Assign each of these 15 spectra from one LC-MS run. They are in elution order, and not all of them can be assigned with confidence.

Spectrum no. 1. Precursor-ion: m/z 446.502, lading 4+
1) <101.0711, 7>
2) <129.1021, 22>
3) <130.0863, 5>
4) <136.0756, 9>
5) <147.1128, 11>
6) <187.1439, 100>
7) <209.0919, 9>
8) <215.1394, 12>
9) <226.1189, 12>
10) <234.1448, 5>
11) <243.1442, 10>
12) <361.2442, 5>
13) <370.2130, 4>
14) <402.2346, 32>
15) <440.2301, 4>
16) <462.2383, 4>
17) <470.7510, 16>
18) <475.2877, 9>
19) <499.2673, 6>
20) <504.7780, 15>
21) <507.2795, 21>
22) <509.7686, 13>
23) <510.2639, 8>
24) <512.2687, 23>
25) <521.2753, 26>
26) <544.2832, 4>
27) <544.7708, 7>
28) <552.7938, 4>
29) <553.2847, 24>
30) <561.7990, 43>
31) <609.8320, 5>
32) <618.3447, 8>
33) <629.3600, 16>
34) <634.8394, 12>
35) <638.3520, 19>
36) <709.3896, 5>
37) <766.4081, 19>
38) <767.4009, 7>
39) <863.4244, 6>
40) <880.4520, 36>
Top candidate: RTVDGWLSAGKPIPSAK [tentative]
Observed mass: 1781.979 Da
Fragment annotation: 129.1021 is y1-H2O | 130.0863 is y1-NH3 | 147.1128 is y1 | 402.2346 is y4 | 634.8394 is b12²⁺
Likely interfering peptide: TINKNGAYNTLK [z=3] - 215.1394 is b2 | 361.2442 is y3 | 475.2877 is y4 | 638.3520 is y5 | 709.3896 is y6 | 766.4081 is y7 | 880.4520 is y8

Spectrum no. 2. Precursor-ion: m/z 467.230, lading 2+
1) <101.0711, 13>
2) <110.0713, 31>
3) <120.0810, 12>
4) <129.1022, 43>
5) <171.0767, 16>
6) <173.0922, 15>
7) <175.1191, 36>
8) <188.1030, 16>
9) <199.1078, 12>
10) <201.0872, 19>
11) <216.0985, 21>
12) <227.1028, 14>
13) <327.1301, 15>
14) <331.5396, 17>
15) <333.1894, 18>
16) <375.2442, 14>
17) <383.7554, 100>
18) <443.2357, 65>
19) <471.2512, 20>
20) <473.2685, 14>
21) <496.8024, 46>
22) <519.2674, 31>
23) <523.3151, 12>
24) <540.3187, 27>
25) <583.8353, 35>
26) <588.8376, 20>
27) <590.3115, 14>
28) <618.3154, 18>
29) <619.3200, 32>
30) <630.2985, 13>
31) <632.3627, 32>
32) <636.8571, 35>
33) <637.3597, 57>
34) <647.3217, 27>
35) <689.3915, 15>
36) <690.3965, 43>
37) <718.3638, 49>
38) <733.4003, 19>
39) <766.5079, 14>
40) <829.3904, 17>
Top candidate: NTAQWGTR [confident]
Mods: none
Elemental formula: C39H60N14O13
Bond coverage: 5 of 7
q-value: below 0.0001
Observed mass: 932.445 Da
Fragment annotation: 101.0711 is imm Q | 175.1191 is y1 | 188.1030 is a2 | 216.0985 is b2 | 333.1894 is y3 | 519.2674 is y4 | 630.2985 is y5-NH3 | 647.3217 is y5 | 718.3638 is y6

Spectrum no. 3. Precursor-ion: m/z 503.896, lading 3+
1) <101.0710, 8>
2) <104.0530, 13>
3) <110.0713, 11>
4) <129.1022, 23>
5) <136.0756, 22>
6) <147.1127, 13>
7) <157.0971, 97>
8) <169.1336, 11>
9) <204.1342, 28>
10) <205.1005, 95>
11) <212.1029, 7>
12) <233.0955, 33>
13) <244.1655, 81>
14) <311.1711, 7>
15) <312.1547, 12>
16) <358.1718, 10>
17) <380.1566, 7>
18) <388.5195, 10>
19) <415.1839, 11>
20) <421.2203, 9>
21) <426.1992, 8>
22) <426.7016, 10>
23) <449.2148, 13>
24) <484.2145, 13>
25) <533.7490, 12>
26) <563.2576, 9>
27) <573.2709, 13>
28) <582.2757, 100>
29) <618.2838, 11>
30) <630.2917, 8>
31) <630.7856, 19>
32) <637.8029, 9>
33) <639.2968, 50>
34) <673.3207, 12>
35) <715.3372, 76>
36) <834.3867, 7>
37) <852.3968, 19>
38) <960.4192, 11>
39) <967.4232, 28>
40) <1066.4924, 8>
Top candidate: TNCVDIGWAYDPR [tentative]
Observed mass: 1508.666 Da
Fragment annotation: 136.0756 is imm Y | 639.2968 is y11-NH3²⁺ | 960.4192 is b9

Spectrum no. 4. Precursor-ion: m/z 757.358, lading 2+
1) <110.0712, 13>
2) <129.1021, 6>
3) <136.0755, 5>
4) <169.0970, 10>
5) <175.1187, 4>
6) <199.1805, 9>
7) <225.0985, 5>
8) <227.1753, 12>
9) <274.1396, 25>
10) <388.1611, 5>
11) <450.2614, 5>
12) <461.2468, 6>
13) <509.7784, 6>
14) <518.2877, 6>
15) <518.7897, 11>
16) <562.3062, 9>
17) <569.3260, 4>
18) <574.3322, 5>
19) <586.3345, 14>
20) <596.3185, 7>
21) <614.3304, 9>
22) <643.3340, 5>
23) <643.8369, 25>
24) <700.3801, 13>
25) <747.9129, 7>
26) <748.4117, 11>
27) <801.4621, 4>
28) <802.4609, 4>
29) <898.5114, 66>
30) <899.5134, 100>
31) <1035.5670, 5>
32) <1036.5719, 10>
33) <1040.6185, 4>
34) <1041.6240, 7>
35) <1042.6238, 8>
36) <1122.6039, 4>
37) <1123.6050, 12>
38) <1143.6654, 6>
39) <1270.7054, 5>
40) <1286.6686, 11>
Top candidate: QNPASSQETPSIPAS [tentative]
Observed mass: 1512.701 Da
Fragment annotation: 225.0985 is b2-H2O | 274.1396 is y3

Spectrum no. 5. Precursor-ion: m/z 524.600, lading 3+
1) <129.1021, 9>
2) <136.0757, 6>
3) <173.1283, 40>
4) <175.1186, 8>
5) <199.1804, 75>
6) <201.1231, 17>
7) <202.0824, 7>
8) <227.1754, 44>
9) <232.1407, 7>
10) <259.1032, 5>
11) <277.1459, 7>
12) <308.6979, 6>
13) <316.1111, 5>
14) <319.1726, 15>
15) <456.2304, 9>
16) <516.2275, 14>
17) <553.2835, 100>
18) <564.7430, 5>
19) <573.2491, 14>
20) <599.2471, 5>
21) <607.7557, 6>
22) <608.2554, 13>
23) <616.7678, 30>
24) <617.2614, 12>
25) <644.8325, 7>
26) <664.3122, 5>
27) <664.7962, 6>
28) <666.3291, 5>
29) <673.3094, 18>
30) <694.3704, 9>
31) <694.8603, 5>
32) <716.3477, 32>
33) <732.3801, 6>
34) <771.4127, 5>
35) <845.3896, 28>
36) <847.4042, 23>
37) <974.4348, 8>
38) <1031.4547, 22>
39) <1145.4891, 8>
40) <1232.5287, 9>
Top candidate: LLLSNGEEYPHSGR [confident]
Mods: none
Elemental formula: C68H106N20O23
Bond coverage: 12 of 13
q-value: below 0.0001
Observed mass: 1570.778 Da
Fragment annotation: 136.0757 is imm Y | 173.1283 is LS-CO internal | 175.1186 is y1 | 199.1804 is a2 | 201.1231 is LS internal | 202.0824 is SN internal | 227.1754 is b2 | 232.1407 is y2 | 259.1032 is SNG internal | 277.1459 is y5²⁺ | 316.1111 is GEE internal | 319.1726 is y3 | 456.2304 is y4 | 516.2275 is y9²⁺ | 553.2835 is y5 | 564.7430 is y10-NH3²⁺ | 573.2491 is y10²⁺ | 608.2554 is y11-NH3²⁺ | 616.7678 is y11²⁺ | 664.7962 is y12-NH3²⁺ | 673.3094 is y12²⁺ | 716.3477 is y6 | 845.3896 is y7 | 974.4348 is y8 | 1031.4547 is y9 | 1145.4891 is y10 | 1232.5287 is y11

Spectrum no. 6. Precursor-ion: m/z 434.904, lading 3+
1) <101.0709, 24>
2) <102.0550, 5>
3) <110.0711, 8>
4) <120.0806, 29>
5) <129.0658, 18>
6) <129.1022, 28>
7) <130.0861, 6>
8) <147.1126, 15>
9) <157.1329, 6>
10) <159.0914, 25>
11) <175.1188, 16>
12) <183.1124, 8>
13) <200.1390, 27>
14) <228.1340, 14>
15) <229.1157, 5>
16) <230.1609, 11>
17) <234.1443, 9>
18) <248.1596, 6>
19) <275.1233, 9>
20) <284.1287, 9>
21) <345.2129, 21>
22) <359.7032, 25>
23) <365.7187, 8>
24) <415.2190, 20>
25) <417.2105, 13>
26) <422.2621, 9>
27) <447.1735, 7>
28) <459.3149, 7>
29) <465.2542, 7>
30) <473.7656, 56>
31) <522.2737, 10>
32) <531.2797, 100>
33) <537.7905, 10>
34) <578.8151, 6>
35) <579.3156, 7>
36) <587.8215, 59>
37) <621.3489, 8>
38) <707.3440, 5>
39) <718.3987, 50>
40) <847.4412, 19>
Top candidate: GALDCLGVDKRR [confident]
Mods: none
Elemental formula: C53H95N19O17S
Bond coverage: 7 of 11
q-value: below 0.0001
Observed mass: 1301.690 Da
Fragment annotation: 101.0709 is a2 | 129.0658 is b2 | 175.1188 is y1 | 230.1609 is y3²⁺ | 365.7187 is y6²⁺ | 422.2621 is y7²⁺ | 459.3149 is y3 | 465.2542 is y8-NH3²⁺ | 473.7656 is y8²⁺ | 522.2737 is y9-H2O²⁺ | 531.2797 is y9²⁺ | 578.8151 is y10-H2O²⁺ | 579.3156 is y10-H2O²⁺ M+1 | 587.8215 is y10²⁺

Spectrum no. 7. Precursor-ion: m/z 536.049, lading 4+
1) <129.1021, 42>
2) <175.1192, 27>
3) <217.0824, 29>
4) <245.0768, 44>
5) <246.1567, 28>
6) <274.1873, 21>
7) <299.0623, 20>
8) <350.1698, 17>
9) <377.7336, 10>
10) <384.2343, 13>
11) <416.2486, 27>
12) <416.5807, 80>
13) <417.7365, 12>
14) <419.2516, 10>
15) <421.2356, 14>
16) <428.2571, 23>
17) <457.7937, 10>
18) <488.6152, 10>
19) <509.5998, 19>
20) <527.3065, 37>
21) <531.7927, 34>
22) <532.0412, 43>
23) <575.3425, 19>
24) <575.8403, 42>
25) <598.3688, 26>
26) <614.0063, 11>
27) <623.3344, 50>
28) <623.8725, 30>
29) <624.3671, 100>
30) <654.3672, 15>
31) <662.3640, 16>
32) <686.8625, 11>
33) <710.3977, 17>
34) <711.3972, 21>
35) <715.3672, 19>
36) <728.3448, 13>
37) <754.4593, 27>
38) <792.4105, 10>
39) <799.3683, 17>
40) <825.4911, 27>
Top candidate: RLSALGPGGLNRDRAGFEVR [fairly confident]
Mods: none
Elemental formula: C91H153N33O27
Bond coverage: 7 of 19
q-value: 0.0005
Observed mass: 2140.167 Da
Fragment annotation: 175.1192 is y1 | 274.1873 is y2 | 384.2343 is LNR internal | 417.7365 is y7²⁺ | 428.2571 is b4 | 488.6152 is b14³⁺ | 531.7927 is precursor-NH3⁴⁺ | 532.0412 is precursor-NH3⁴⁺ M+1 | 598.3688 is b6 | 623.3344 is b18³⁺ | 654.3672 is b13²⁺ | 662.3640 is y19³⁺ | 686.8625 is y12-NH3²⁺ | 715.3672 is y13-NH3²⁺ | 792.4105 is y15-NH3²⁺

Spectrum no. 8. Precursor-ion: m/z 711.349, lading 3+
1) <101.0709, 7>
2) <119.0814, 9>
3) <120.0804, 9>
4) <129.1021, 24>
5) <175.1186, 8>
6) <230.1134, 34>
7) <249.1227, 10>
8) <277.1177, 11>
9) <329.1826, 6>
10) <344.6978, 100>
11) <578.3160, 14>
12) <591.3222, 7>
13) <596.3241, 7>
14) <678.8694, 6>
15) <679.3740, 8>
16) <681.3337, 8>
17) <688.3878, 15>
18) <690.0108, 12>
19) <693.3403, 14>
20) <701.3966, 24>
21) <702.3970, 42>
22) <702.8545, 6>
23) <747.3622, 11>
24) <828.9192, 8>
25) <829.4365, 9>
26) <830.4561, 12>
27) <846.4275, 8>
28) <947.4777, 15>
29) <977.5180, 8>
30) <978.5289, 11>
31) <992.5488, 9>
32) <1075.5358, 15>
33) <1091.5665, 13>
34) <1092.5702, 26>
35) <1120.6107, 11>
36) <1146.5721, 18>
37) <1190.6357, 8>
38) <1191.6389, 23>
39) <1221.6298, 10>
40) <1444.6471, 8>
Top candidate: SAM[+15.9949]GLHDVYEPLDPPYRR [tentative]
Observed mass: 2131.025 Da
Fragment annotation: 175.1186 is y1 | 344.6978 is y5²⁺ | 688.3878 is y5 | 690.0108 is precursor-CH4SO³⁺ | 702.8545 is y11²⁺ | 828.9192 is y13²⁺ | 1444.6471 is b13

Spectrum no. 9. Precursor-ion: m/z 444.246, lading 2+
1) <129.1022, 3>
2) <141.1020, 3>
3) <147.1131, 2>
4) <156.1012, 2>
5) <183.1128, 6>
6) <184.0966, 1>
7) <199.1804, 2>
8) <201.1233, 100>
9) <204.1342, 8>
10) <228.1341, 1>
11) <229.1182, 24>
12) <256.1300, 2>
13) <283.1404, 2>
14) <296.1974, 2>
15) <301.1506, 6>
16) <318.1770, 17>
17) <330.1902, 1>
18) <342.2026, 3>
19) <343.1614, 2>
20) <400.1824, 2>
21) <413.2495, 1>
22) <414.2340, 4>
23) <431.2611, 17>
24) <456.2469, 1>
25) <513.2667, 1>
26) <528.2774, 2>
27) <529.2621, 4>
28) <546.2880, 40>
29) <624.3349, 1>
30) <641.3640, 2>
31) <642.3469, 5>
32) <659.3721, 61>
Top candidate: DLLDINGK [confident]
Mods: none
Elemental formula: C38H66N10O14
Bond coverage: 6 of 7
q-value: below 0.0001
Observed mass: 886.477 Da
Fragment annotation: 129.1022 is y1-H2O | 147.1131 is y1 | 201.1233 is a2 | 204.1342 is y2 | 228.1341 is IN internal | 229.1182 is b2 | 301.1506 is y3-NH3 | 318.1770 is y3 | 330.1902 is y6²⁺ | 342.2026 is b3 | 343.1614 is DIN internal | 400.1824 is DING internal | 413.2495 is y4-H2O | 414.2340 is y4-NH3 | 431.2611 is y4 | 456.2469 is LDIN internal | 528.2774 is y5-H2O | 529.2621 is y5-NH3 | 546.2880 is y5 | 641.3640 is y6-H2O | 642.3469 is y6-NH3 | 659.3721 is y6

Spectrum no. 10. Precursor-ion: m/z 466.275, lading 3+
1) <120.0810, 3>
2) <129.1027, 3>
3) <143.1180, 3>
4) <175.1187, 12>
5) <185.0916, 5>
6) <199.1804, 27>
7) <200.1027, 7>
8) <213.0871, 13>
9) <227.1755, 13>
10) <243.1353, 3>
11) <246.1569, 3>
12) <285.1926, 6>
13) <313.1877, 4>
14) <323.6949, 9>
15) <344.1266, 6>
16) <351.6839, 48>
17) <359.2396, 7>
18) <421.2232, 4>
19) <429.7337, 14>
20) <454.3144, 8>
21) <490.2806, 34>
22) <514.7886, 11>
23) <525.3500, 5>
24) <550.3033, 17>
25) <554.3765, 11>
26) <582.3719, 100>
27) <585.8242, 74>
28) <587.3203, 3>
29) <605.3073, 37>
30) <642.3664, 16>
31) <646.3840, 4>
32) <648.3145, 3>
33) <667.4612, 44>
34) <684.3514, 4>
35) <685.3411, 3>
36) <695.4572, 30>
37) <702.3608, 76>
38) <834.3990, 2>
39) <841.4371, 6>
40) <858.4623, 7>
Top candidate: RILAAGLPDMLAR [confident]
Mods: none
Elemental formula: C61H109N19O16S
Bond coverage: 9 of 12
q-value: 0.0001
Observed mass: 1395.803 Da
Fragment annotation: 175.1187 is y1 | 185.0916 is PD-CO internal | 199.1804 is IL-CO internal | 200.1027 is AAG internal | 213.0871 is PD internal | 227.1755 is IL internal | 246.1569 is y2 | 313.1877 is LAAG internal | 344.1266 is PDM internal | 351.6839 is y6²⁺ | 359.2396 is y3 | 454.3144 is b4 | 490.2806 is y4 | 525.3500 is b5 | 554.3765 is a6 | 582.3719 is b6 | 605.3073 is y5 | 667.4612 is a7 | 684.3514 is y6-H2O | 695.4572 is b7 | 702.3608 is y6

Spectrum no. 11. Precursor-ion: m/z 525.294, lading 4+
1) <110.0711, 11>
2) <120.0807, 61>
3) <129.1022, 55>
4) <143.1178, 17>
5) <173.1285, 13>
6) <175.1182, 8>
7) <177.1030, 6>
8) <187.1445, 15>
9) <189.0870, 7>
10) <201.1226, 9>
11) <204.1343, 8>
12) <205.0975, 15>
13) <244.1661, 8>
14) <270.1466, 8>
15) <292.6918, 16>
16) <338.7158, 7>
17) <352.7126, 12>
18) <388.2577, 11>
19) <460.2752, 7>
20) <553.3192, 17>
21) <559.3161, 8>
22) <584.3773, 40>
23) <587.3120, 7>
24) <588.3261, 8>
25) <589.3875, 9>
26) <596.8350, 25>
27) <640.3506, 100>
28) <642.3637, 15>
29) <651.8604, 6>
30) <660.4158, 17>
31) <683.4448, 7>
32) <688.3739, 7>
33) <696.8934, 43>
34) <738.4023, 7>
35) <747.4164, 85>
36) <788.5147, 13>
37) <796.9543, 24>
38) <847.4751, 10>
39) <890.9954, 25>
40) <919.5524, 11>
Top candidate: FGISTVTISSWMKASKAKR [confident]
Mods: none
Elemental formula: C94H156N26O26S
Bond coverage: 13 of 18
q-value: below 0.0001
Observed mass: 2097.147 Da
Fragment annotation: 120.0807 is imm F | 173.1285 is IS-CO internal | 175.1182 is y1 | 177.1030 is a2 | 189.0870 is ST internal | 201.1226 is IS internal | 205.0975 is b2 | 460.2752 is y8²⁺ | 553.3192 is y9²⁺ | 588.3261 is y10-NH3²⁺ | 596.8350 is y10²⁺ | 640.3506 is y11²⁺ | 660.4158 is y6 | 688.3739 is b7-H2O | 696.8934 is y12²⁺ | 747.4164 is y13²⁺ | 788.5147 is y7 | 796.9543 is y14²⁺ | 847.4751 is y15²⁺ | 890.9954 is y16²⁺ | 919.5524 is y8

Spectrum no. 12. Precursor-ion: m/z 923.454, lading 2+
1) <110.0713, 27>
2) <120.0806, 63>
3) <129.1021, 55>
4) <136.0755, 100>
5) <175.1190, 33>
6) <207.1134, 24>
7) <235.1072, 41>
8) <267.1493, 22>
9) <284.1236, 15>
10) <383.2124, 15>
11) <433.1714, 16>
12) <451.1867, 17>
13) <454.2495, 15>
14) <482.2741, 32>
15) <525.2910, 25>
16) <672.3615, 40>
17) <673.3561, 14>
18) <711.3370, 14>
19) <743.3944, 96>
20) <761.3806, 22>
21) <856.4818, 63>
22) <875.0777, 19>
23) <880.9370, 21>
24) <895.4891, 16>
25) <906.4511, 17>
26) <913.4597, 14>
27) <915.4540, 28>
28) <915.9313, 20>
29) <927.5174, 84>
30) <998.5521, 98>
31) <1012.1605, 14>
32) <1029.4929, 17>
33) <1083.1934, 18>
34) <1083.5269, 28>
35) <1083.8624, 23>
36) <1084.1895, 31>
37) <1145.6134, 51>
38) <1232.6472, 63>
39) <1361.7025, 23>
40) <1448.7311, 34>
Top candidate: YAYSESFAAIAFAAHAR [confident]
Mods: none
Elemental formula: C86H120N22O24
Bond coverage: 14 of 16
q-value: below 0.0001
Observed mass: 1844.893 Da
Fragment annotation: 110.0713 is imm H | 120.0806 is imm F | 136.0755 is imm Y | 175.1190 is y1 | 207.1134 is a2 | 235.1072 is b2 | 383.2124 is y3 | 454.2495 is y4 | 525.2910 is y5 | 672.3615 is y6 | 743.3944 is y7 | 856.4818 is y8 | 927.5174 is y9 | 998.5521 is y10 | 1145.6134 is y11 | 1232.6472 is y12 | 1361.7025 is y13 | 1448.7311 is y14

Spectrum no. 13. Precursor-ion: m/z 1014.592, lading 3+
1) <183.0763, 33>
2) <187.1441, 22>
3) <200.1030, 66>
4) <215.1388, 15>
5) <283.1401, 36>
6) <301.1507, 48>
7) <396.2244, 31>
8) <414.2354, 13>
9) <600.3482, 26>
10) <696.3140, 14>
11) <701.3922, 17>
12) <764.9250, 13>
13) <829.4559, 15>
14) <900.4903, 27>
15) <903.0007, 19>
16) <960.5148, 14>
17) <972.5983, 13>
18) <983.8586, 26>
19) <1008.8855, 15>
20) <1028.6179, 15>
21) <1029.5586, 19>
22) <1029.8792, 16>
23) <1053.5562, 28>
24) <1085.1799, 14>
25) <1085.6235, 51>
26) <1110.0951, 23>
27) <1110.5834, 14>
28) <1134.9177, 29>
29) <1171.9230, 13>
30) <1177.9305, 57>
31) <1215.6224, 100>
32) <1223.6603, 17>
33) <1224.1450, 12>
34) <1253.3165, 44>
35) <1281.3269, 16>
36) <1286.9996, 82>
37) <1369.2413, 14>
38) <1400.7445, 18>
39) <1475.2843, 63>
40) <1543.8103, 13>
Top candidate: TLDETEALLLKNKIFIDRLQGVGVISR [tentative]
Observed mass: 3040.754 Da
Fragment annotation: 187.1441 is a2 | 215.1388 is b2 | 600.3482 is y11²⁺ | 1028.6179 is y18²⁺ | 1085.1799 is y19²⁺
Likely interfering peptide: AQTIIENCVHPDYKNILWDYLKLSDGKAQTPQSIR [z=4] - 200.1030 is b2 | 301.1507 is b3 | 414.2354 is b4 | 701.3922 is y6 | 829.4559 is y7 | 900.4903 is y8 | 1400.7445 is y13

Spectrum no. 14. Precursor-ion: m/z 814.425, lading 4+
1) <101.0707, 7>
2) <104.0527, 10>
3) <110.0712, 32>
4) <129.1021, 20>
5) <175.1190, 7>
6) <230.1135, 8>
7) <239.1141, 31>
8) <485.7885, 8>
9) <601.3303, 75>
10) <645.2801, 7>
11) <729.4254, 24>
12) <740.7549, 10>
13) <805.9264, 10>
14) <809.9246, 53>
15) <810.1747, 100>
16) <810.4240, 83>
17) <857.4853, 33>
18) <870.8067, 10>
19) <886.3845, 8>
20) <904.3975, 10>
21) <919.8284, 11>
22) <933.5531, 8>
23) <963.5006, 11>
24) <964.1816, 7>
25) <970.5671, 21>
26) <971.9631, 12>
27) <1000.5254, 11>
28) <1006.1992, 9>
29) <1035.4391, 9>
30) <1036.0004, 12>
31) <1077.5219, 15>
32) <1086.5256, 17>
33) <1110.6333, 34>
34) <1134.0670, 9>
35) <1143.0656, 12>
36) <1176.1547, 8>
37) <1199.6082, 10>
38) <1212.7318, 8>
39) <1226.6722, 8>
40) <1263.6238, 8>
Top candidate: HTQMFSATMPDNIRQLAQTLLQKPETVR [confident]
Mods: none
Elemental formula: C140H232N42O43S2
Bond coverage: 15 of 27
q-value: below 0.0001
Observed mass: 3253.671 Da
Fragment annotation: 101.0707 is imm Q | 104.0527 is imm M | 110.0712 is imm H | 175.1190 is y1 | 230.1135 is TQ internal | 239.1141 is b2 | 485.7885 is y8²⁺ | 601.3303 is y5 | 645.2801 is b5 | 729.4254 is y6 | 740.7549 is y19³⁺ | 809.9246 is precursor-H2O⁴⁺ | 810.1747 is precursor-NH3⁴⁺ | 810.4240 is precursor-NH3⁴⁺ M+1 | 857.4853 is y7 | 870.8067 is y23³⁺ | 886.3845 is b8-H2O | 904.3975 is b8 | 919.8284 is y24³⁺ | 963.5006 is y25³⁺ | 970.5671 is y8 | 971.9631 is b17²⁺ | 1006.1992 is y26³⁺ | 1035.4391 is b9 | 1036.0004 is b18²⁺ | 1077.5219 is b19-H2O²⁺ | 1086.5256 is b19²⁺ | 1110.6333 is y19²⁺ | 1134.0670 is b20-H2O²⁺ | 1143.0656 is b20²⁺ | 1176.1547 is y20²⁺ | 1199.6082 is b21²⁺ | 1226.6722 is y21²⁺ | 1263.6238 is b22²⁺

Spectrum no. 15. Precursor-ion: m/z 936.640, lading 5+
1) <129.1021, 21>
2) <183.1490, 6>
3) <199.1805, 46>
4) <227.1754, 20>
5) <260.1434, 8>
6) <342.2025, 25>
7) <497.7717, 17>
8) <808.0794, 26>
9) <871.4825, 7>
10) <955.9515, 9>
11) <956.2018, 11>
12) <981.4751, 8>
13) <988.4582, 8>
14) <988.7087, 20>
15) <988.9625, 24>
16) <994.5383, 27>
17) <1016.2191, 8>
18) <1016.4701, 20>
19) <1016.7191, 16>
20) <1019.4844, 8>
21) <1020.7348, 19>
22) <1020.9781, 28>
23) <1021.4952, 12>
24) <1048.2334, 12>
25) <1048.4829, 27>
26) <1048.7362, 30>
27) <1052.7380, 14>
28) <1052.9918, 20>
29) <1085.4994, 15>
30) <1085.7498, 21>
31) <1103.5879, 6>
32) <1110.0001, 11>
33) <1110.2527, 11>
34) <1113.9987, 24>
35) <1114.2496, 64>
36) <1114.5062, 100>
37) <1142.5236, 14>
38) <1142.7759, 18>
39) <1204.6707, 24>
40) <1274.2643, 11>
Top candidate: ILDMQQMMDEFLKDSAMDDYRMDDIIGRMNLTPGAAQMLR [tentative]
Observed mass: 4678.164 Da
Fragment annotation: 199.1805 is a2 | 227.1754 is b2 | 342.2025 is b3 | 808.0794 is y21³⁺ | 871.4825 is y16²⁺

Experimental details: Organism: Akkermansia muciniphila ATCC BAA-835. Experimental condition: strain: MucT (ATCC BAA-835); material: cells; medium: basal medium; treatment: vehicle control; time: 12 h. The protease here was trypsin. Spectra were acquired by HCD fragmentation; the instrument was Orbitrap Exploris 480.